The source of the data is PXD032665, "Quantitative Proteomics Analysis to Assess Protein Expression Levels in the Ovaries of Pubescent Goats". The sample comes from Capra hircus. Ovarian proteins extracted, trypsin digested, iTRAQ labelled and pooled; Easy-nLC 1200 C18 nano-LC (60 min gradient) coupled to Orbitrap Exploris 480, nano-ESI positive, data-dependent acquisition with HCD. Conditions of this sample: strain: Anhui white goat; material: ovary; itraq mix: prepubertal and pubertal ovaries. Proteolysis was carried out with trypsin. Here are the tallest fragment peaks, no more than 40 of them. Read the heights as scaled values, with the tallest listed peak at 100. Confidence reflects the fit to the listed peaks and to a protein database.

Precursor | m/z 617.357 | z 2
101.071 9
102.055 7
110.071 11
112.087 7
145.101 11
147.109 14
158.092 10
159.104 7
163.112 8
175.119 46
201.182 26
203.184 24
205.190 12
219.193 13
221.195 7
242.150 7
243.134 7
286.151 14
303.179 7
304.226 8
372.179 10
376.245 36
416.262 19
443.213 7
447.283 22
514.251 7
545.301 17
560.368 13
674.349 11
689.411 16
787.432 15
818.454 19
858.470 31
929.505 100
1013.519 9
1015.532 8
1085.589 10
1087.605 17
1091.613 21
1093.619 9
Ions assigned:
m/z 175.12: y1 +R
m/z 303.18: y2 +Q
m/z 416.26: y3 +L
m/z 545.30: y4 +E
m/z 674.35: y5 +E
m/z 787.43: y6 +L
m/z 858.47: y7 +A
m/z 376.25: b1 +[iTRAQ8plex]-A
m/z 447.28: b2 +A
m/z 560.37: b3 +L
m/z 689.41: b4 +E
m/z 818.45: b5 +E
m/z 158.09: y1-NH3
m/z 286.15: y2-NH3
m/z 242.15: internal-LQ
m/z 243.13: internal-LE
m/z 443.21: internal-ALEE
m/z 101.07: Q immonium
m/z 102.06: E immonium
m/z 112.09: R-NH3 immonium
Peptide: [iTRAQ8plex]-AALEELQR
Confidence: very high, 99%
PTMs: an iTRAQ 8-plex tag on the N-terminus | Formula: C46[13C]7H92N15[15N]O17 | Monoisotopic mass: 1232.7032 Da | Measured neutral mass: 1232.699 Da | Order not shown by the fragments: none